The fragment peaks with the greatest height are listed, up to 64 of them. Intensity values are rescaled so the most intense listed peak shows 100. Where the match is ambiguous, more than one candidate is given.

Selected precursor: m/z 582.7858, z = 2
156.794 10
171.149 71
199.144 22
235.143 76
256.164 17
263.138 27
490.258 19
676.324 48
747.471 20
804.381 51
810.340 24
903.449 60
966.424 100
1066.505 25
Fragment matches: 810.340: y6 | 966.424: y8 +GV | 199.144: b2 +VV | 256.164: b3 +G | 171.149: a2
Leading candidate: VVGVNDDQYR (prob. 80%); alternatively none of these (prob. 20%)
Observed mass: 1163.557 Da

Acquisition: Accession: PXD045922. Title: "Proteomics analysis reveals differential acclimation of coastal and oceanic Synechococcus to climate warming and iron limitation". The digestion used trypsin. Instrument used: Q Exactive.